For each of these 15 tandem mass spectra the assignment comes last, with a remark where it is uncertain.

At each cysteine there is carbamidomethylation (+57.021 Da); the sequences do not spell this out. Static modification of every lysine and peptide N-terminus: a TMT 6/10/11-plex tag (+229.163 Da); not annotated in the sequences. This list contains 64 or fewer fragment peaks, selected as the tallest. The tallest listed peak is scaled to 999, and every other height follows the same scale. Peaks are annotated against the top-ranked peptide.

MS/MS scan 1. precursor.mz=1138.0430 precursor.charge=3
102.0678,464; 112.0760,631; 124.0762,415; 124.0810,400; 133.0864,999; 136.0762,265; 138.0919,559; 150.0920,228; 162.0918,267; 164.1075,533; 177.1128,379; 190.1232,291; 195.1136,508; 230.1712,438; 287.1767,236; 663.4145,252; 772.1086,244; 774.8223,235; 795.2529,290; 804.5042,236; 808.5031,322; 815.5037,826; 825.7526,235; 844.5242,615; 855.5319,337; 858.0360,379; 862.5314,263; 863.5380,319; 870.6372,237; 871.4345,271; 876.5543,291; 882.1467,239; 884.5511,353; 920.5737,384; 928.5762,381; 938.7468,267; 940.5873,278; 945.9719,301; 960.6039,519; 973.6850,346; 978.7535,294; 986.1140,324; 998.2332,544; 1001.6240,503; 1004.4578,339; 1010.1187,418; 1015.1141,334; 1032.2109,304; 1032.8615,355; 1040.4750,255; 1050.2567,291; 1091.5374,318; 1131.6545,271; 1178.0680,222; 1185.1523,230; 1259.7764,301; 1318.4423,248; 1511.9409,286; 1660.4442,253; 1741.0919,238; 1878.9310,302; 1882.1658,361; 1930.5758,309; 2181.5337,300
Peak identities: 230.1712 = intact tag; 862.5314 = y13-NH3++; 920.5737 = y14++; 986.1140 = b13++; 1259.7764 = b6+; 1741.0919 = y13+
Top candidate: M(+15.99)KWLLLLSLVVLSECLVKVPLVR
ID confidence: 0.55
Also possible: another sequence or form (prob. 0.45)
Neutral mass: 3411.107 Da

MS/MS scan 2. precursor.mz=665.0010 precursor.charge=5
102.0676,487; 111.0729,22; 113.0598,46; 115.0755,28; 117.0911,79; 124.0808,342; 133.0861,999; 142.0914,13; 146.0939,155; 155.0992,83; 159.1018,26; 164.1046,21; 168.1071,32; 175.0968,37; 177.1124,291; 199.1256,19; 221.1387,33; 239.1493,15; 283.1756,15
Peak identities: nothing assigned
Top candidate: unidentified
Neutral mass: 3319.969 Da

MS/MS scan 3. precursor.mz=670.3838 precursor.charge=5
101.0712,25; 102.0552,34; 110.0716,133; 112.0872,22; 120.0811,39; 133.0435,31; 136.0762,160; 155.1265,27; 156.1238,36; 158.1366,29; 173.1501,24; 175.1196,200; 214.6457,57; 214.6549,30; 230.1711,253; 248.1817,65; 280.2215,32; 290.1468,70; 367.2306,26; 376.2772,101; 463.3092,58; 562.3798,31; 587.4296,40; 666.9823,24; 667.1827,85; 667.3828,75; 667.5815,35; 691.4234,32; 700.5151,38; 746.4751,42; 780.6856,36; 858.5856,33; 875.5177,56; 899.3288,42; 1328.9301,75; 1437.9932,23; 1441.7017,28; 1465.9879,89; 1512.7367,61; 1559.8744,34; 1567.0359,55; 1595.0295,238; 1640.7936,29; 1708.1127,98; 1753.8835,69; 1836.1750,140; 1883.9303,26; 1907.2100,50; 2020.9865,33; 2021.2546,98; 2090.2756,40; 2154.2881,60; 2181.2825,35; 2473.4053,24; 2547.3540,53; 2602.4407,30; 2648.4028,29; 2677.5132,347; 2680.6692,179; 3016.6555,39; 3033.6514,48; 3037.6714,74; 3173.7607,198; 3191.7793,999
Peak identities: 112.0872 = imm. R-NH3; 120.0811 = imm. F; 230.1711 = intact tag; 376.2772 = y1+; 463.3092 = y2+; 666.9823 = prec-NH3^5; 667.1827 = prec-NH3^5 isotope; 667.3828 = prec-NH3^5 2nd isotope; 667.5815 = prec-NH3^5 3rd isotope; 875.5177 = y6+; 2473.4053 = b18+; 2547.3540 = y19+
Top candidate: LPTFLFM(+15.99)KRPGPDSSPARAFPPSK
ID confidence: 0.50
Also possible: another sequence or form (prob. 0.50)
Neutral mass: 3346.883 Da

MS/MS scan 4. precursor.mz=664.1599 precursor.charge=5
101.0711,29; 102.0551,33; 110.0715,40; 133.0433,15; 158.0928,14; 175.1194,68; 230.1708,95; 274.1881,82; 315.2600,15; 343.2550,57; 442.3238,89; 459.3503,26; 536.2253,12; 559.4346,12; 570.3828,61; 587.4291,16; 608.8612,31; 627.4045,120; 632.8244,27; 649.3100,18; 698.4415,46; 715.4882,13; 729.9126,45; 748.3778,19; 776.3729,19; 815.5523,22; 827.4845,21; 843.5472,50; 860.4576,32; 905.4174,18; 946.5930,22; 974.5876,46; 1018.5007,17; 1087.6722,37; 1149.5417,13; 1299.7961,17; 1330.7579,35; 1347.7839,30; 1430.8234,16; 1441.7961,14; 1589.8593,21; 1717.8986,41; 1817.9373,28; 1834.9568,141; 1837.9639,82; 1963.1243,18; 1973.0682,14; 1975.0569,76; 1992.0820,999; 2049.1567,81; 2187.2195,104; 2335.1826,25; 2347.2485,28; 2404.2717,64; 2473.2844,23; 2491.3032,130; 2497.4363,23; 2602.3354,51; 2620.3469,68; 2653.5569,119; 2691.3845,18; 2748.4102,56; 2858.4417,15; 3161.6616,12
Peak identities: 101.0711 = imm. Q; 102.0551 = imm. E; 110.0715 = imm. H; 133.0433 = imm. C(cam); 158.0928 = y1-NH3+; 175.1194 = y1+; 230.1708 = intact tag; 315.2600 = a1+; 343.2550 = b1+; 442.3238 = b2+; 536.2253 = y4+; 570.3828 = b3+; 627.4045 = b4+; 649.3100 = y5+; 698.4415 = b5+; 748.3778 = y6+; 827.4845 = b6+; 2049.1567 = y13+; 2473.2844 = y17-NH3+; 2602.3354 = y18-NH3+; 2858.4417 = y21-NH3+
Top candidate: LVQGAESGCHSEKEKQIVLNCSR
ID confidence: 0.99
Chemical formula: C131[13C]12H241N38[15N]3O44S2
Theoretical neutral mass: 3315.7636 Da
Error: -0.1 ppm
Neutral mass: 3315.763 Da

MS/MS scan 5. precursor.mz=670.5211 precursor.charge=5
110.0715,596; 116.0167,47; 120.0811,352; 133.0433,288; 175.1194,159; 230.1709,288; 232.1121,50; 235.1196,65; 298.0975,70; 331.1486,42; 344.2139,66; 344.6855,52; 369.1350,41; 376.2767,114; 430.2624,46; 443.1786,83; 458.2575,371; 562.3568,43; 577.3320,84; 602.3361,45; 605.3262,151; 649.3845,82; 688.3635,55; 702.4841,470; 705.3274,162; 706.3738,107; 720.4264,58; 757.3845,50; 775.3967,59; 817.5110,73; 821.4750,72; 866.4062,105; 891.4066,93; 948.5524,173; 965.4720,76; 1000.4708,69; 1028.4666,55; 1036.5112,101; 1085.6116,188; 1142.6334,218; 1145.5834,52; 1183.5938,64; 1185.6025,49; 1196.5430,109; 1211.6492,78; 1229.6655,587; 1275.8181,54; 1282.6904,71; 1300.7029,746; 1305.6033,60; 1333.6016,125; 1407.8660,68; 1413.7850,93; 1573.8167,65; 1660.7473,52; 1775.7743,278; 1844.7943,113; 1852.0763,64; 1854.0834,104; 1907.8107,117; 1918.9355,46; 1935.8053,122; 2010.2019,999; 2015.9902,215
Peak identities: 110.0715 = imm. H; 120.0811 = imm. F; 133.0433 = imm. C(cam); 175.1194 = y1+; 230.1709 = intact tag; 235.1196 = int HP; 298.0975 = int CH; 344.2139 = b1+; 369.1350 = int ACH; 430.2624 = a2+; 443.1786 = int PTED; 458.2575 = b2+; 577.3320 = a3+; 605.3262 = b3+; 688.3635 = b4-H2O+; 702.4841 = y4+; 706.3738 = b4+; 817.5110 = y5+; 866.4062 = b5+; 948.5524 = y6+; 965.4720 = b6+; 1036.5112 = b7+; 1085.6116 = y7+; 1142.6334 = y8+; 1196.5430 = b8+; 1211.6492 = y9-H2O+; 1229.6655 = y9+; 1282.6904 = y10-H2O+; 1300.7029 = y10+; 1305.6033 = a9+; 1333.6016 = b9+; 1413.7850 = y11+; 1573.8167 = y12+; 1660.7473 = b12+; 1775.7743 = b13+; 1907.8107 = a14+; 1918.9355 = y15+; 1935.8053 = b14+; 2015.9902 = y16+
Top candidate: NNFTCVACHPTEDCIASGHMDGKIR
ID confidence: 0.99
Chemical formula: C133[13C]8H224N40[15N]2O44S4
Theoretical neutral mass: 3347.5674 Da
Error: +0.5 ppm
Neutral mass: 3347.569 Da

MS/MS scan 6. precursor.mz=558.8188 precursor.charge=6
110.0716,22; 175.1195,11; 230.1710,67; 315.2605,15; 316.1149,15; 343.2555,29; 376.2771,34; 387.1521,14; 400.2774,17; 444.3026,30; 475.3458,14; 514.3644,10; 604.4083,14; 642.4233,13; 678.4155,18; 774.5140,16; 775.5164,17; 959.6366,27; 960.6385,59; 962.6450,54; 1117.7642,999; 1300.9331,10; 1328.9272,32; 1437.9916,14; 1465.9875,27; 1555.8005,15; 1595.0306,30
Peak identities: 110.0716 = imm. H; 230.1710 = intact tag; 315.2605 = a1+; 343.2555 = b1+; 376.2771 = y1+; 444.3026 = y5++; 514.3644 = y2-H2O+; 774.5140 = y4+
Top candidate: LFPCLDELISIHSQFFQRILERK
ID confidence: 0.60
Also possible: another sequence or form (prob. 0.40)
Neutral mass: 3346.869 Da

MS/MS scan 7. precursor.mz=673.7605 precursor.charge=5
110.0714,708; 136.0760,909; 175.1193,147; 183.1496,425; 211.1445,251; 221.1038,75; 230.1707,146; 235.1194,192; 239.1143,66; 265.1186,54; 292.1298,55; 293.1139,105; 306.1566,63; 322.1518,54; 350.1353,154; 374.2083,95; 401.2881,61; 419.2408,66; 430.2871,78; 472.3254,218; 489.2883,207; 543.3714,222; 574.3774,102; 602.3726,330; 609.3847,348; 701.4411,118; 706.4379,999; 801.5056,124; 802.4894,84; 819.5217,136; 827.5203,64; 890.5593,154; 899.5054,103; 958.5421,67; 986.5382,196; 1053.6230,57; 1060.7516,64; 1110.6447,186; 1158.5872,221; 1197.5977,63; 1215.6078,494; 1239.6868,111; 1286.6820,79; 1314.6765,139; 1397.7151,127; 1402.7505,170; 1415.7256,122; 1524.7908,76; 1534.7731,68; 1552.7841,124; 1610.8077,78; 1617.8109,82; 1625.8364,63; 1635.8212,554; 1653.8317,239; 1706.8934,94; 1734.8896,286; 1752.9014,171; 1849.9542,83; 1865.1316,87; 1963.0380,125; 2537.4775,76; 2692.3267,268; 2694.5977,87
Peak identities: nothing assigned
Top candidate: no confident match
Neutral mass: 3363.766 Da

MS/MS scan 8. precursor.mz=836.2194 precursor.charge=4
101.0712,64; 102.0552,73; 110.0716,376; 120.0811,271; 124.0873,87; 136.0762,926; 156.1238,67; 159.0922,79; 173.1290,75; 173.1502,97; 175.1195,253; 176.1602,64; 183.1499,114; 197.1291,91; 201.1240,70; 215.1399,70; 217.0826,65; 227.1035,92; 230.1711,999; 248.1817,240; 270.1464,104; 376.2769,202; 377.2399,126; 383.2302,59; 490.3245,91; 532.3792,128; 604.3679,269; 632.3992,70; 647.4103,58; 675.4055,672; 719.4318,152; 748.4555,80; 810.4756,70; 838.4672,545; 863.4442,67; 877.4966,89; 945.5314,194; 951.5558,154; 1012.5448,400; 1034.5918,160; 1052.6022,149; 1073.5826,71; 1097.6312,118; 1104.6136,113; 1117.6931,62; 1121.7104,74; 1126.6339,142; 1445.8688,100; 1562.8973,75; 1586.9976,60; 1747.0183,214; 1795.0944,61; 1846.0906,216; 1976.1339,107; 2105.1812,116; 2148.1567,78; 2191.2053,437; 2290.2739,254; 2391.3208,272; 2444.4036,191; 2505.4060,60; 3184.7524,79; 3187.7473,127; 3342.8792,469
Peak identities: 101.0712 = imm. Q; 102.0552 = imm. E; 120.0811 = imm. F; 136.0762 = imm. Y; 173.1290 = int TV-CO; 175.1195 = y1+; 197.1291 = int IT-H2O; 201.1240 = int TV; 215.1399 = int IT; 217.0826 = int SE; 230.1711 = intact tag; 377.2399 = b1+; 490.3245 = b2+; 532.3792 = y2+; 604.3679 = b3+; 647.4103 = a4+; 675.4055 = b4+; 748.4555 = y4+; 810.4756 = a5+; 838.4672 = b5+; 877.4966 = y5+; 951.5558 = b6+; 1034.5918 = b7-H2O+; 1052.6022 = b7+; 1562.8973 = y9+; 1747.0183 = y11+; 1846.0906 = y12+; 2191.2053 = y15+; 2290.2739 = y16+; 2391.3208 = y17+
Top candidate: FLNAYITVSEEVALKQAEESEKR
ID confidence: 0.99
Chemical formula: C141[13C]12H248N33[15N]3O46
Theoretical neutral mass: 3340.8487 Da
Error: -0.1 ppm
Neutral mass: 3340.848 Da

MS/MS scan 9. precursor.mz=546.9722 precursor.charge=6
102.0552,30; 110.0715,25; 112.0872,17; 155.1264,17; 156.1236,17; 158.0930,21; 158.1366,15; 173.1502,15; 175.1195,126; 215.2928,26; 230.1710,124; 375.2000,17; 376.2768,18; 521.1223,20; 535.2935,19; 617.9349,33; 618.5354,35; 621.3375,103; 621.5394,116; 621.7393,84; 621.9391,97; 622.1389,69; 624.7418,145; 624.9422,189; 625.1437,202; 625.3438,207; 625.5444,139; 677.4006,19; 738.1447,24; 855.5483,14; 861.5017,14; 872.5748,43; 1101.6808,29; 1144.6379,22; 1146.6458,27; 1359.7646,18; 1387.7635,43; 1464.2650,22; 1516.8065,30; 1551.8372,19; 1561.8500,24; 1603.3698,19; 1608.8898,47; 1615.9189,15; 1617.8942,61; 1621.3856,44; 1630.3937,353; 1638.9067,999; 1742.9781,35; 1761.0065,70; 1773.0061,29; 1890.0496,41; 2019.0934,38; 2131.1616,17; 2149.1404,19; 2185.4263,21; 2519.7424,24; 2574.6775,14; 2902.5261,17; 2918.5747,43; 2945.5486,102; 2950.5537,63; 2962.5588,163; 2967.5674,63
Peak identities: nothing assigned
Top candidate: unknown
Neutral mass: 3275.790 Da

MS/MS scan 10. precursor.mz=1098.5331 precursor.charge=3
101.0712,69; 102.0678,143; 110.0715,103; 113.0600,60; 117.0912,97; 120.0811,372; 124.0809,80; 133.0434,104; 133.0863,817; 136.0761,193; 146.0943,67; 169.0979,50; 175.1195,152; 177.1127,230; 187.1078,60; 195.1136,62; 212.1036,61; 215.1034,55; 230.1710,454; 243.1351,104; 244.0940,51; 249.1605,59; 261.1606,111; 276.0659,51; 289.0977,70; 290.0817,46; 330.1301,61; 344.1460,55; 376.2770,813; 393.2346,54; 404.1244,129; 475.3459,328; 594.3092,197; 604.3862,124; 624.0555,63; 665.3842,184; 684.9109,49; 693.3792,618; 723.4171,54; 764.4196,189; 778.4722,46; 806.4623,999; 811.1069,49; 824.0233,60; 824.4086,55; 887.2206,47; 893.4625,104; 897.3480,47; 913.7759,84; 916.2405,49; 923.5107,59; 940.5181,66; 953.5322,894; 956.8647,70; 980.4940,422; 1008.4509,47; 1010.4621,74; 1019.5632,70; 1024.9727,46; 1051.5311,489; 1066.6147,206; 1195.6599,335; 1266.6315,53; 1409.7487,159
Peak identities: nothing assigned
Top candidate: not identified
Neutral mass: 3292.577 Da

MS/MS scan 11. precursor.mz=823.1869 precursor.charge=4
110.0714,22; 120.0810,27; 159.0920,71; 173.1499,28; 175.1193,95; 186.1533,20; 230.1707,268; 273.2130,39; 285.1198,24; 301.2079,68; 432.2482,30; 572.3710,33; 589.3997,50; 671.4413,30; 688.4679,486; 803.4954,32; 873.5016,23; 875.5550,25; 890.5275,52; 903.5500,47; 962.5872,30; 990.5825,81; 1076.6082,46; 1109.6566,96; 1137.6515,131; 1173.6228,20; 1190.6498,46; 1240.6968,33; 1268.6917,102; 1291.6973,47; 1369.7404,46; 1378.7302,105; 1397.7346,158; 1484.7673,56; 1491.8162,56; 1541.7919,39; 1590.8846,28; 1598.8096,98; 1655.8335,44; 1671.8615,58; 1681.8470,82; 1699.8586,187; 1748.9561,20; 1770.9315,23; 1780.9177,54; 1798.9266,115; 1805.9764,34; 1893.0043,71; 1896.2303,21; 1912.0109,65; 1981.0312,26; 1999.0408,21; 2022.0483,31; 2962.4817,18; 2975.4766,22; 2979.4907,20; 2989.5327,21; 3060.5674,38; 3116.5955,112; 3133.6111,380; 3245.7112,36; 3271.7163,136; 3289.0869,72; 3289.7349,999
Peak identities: 120.0810 = imm. F; 159.0920 = imm. W; 175.1193 = y1+; 230.1707 = intact tag; 273.2130 = a1+; 301.2079 = b1+; 432.2482 = b2+; 572.3710 = y3-NH3+; 589.3997 = y3+; 671.4413 = y4-NH3+; 688.4679 = y4+; 803.4954 = y5+; 873.5016 = y6-NH3+; 875.5550 = a4+; 890.5275 = y6+; 903.5500 = b4+; 962.5872 = a5+; 990.5825 = b5+; 1076.6082 = y7+; 1109.6566 = a6+; 1137.6515 = b6+; 1173.6228 = y8-NH3+; 1190.6498 = y8+; 1240.6968 = a7+; 1268.6917 = b7+; 1291.6973 = y9+; 1369.7404 = a8+; 1378.7302 = y10+; 1397.7346 = b8+; 1484.7673 = b9+; 1491.8162 = y11+; 1541.7919 = b10+; 1590.8846 = y12+; 1598.8096 = b11+; 1671.8615 = a12+; 1681.8470 = b12-H2O+; 1699.8586 = b12+; 1748.9561 = y14+; 1770.9315 = a13+; 1780.9177 = b13-H2O+; 1798.9266 = b13+; 1805.9764 = y15+; 1893.0043 = y16+; 1912.0109 = b14+; 1981.0312 = b15-H2O+; 1999.0408 = b15+; 2022.0483 = y17+; 2989.5327 = y23+; 3289.7349 = prec+
Top candidate: AMNKSFMESGGTVLSTNWSDVGKR
ID confidence: 0.99
Chemical formula: C134[13C]12H236N35[15N]3O43S2
Theoretical neutral mass: 3288.7204 Da
Error: -0.6 ppm
Neutral mass: 3288.718 Da

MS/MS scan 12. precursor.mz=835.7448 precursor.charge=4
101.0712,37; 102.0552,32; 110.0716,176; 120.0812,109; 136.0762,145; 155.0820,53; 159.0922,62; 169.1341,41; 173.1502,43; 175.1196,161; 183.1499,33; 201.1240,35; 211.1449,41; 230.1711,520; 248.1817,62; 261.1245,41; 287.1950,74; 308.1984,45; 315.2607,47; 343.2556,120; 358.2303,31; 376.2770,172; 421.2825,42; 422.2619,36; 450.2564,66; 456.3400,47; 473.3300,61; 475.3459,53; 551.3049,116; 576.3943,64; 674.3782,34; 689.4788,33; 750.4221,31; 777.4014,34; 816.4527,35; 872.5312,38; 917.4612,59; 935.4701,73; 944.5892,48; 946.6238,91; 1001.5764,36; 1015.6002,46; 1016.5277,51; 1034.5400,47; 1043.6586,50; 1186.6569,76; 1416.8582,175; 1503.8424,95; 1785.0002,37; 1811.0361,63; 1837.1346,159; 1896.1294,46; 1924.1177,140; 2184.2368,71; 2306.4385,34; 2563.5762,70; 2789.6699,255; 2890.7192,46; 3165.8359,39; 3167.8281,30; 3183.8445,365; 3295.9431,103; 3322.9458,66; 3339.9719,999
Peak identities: 101.0712 = imm. Q; 102.0552 = imm. E; 136.0762 = imm. Y; 175.1196 = y1+; 230.1711 = intact tag; 287.1950 = b1+; 308.1984 = int PPL; 421.2825 = int PPLL; 422.2619 = a2+; 450.2564 = b2+; 551.3049 = b3+; 777.4014 = b5+; 917.4612 = b7-H2O+; 935.4701 = b7+; 944.5892 = y6+; 1016.5277 = b8-H2O+; 1034.5400 = b8+; 1043.6586 = y7+; 1416.8582 = y10+; 1503.8424 = b12+; 1811.0361 = b15+; 1837.1346 = y14+; 1896.1294 = a16+; 1924.1177 = b16+; 2184.2368 = b18+; 2306.4385 = y18+; 2563.5762 = y21+; 2789.6699 = y23+; 2890.7192 = y24+; 3165.8359 = b25+; 3339.9719 = prec+
Top candidate: GYTPEGTVLTVRPPLLPYIVNIKGQR
ID confidence: 0.99
Chemical formula: C149[13C]8H257N37[15N]2O40
Theoretical neutral mass: 3338.9484 Da
Error: +0.5 ppm
Neutral mass: 3338.950 Da

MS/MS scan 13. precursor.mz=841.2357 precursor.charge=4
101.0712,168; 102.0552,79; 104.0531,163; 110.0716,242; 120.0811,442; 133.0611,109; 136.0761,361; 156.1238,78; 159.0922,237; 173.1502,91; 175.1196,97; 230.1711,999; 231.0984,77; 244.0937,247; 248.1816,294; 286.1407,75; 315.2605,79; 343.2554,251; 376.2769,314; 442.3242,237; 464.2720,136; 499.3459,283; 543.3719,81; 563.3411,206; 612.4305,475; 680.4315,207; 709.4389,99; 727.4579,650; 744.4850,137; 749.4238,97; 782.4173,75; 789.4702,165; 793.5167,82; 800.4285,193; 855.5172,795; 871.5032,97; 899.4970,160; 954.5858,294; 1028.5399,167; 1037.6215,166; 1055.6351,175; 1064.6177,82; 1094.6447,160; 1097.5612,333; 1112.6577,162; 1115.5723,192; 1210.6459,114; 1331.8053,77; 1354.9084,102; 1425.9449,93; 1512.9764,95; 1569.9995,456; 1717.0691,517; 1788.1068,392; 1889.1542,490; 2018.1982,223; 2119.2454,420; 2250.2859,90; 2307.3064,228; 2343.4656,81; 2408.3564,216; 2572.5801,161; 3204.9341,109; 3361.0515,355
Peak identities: 101.0712 = imm. Q; 102.0552 = imm. E; 104.0531 = imm. M; 120.0811 = imm. F; 136.0761 = imm. Y; 230.1711 = intact tag; 231.0984 = int TE; 244.0937 = int DQ; 286.1407 = int GLD; 315.2605 = a1+; 343.2554 = b1+; 376.2769 = y1+; 442.3242 = b2+; 499.3459 = b3+; 612.4305 = b4+; 727.4579 = b5+; 855.5172 = b6+; 954.5858 = b7+; 1037.6215 = b8-H2O+; 1055.6351 = b8+; 1094.6447 = b9-H2O+; 1112.6577 = b9+; 1354.9084 = y5+; 1425.9449 = y6+; 1512.9764 = y7+; 1569.9995 = y8+; 1717.0691 = y9+; 1788.1068 = y10+; 1889.1542 = y11+; 2018.1982 = y12+; 2119.2454 = y13+; 2250.2859 = y14+; 2307.3064 = y15+; 2408.3564 = y16+
Top candidate: IVGLDQVTGMTETAFGSAYKTKK
ID confidence: 0.99
Chemical formula: C140[13C]16H257N31[15N]4O43S
Theoretical neutral mass: 3360.9138 Da
Error: -0.0 ppm
Neutral mass: 3360.914 Da

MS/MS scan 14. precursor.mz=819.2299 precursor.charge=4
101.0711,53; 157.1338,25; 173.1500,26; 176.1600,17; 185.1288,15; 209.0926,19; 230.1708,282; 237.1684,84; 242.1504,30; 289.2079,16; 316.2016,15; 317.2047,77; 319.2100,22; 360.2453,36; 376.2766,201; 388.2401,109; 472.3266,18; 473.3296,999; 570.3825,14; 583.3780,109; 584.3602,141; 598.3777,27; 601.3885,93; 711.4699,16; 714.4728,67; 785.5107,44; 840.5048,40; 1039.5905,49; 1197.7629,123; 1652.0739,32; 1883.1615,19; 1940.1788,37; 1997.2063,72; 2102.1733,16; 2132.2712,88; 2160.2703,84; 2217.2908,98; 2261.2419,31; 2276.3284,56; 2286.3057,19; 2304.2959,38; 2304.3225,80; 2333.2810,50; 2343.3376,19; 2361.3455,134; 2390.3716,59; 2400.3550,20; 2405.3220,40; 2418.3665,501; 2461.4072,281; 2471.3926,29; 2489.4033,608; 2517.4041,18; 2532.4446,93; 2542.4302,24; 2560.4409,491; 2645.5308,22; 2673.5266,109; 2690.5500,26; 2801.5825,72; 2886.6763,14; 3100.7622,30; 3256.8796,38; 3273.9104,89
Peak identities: 101.0711 = imm. Q; 157.1338 = int AL-CO; 185.1288 = int AL; 230.1708 = intact tag; 237.1684 = y2++; 242.1504 = int LQ; 289.2079 = a1+; 317.2047 = b1+; 360.2453 = a2+; 376.2766 = y1+; 388.2401 = b2+; 473.3296 = y2+; 570.3825 = a4+; 583.3780 = y3-H2O+; 584.3602 = y3-NH3+; 598.3777 = b4+; 601.3885 = y3+; 714.4728 = y4+; 785.5107 = y5+; 840.5048 = b6+; 1197.7629 = b7+; 1652.0739 = b9+; 1883.1615 = b12+; 1940.1788 = b13+; 1997.2063 = b14+; 2132.2712 = a15+; 2160.2703 = b15+; 2217.2908 = b16+; 2276.3284 = a17+; 2286.3057 = b17-H2O+; 2304.3225 = b17+; 2343.3376 = b18-H2O+; 2361.3455 = b18+; 2390.3716 = a19+; 2400.3550 = b19-H2O+; 2418.3665 = b19+; 2461.4072 = a20+; 2471.3926 = b20-H2O+; 2489.4033 = b20+; 2532.4446 = a21+; 2542.4302 = b21-H2O+; 2560.4409 = b21+; 2645.5308 = a22+; 2673.5266 = b22+; 2801.5825 = b23+; 2886.6763 = y23+; 3273.9104 = prec+
Top candidate: SAPILEKPKGSSGGYGSGGAALQPK
ID confidence: 0.99
Chemical formula: C135[13C]16H249N33[15N]4O42
Theoretical neutral mass: 3272.8904 Da
Error: +0.0 ppm
Neutral mass: 3272.890 Da

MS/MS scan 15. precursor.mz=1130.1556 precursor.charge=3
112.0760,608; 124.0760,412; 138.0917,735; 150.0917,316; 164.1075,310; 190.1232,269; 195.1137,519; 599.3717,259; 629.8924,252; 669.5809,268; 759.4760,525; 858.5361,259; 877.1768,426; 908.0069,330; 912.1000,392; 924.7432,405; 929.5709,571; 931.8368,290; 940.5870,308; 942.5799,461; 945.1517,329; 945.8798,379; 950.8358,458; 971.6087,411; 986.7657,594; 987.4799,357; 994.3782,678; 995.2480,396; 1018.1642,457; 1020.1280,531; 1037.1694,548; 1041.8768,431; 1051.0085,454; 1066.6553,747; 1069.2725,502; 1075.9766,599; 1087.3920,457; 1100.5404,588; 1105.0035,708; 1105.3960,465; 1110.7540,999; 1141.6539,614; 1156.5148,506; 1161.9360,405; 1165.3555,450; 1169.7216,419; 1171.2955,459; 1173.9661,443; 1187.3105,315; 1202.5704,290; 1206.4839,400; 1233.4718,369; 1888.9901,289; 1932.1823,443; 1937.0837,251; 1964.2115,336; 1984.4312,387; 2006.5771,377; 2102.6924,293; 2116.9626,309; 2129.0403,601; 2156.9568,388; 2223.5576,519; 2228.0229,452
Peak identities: 942.5799 = b4+
Top candidate: EPKEREDESSSM(+15.99)FDEYFQECQDE
ID confidence: 0.60
Also possible: another sequence or form (prob. 0.40)
Neutral mass: 3387.445 Da

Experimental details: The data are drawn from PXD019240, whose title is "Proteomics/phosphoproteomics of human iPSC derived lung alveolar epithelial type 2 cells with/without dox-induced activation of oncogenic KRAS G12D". Derived from Homo sapiens. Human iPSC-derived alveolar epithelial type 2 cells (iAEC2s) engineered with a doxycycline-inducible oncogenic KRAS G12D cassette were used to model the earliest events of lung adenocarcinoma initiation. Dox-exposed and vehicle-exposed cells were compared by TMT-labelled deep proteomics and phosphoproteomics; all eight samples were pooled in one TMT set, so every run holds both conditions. The digesting enzyme was trypsin. Spectrometer: Q Exactive HF-X. These are deconvoluted peaks, so an ion of higher charge, the precursor included, can appear at its 1+ m/z.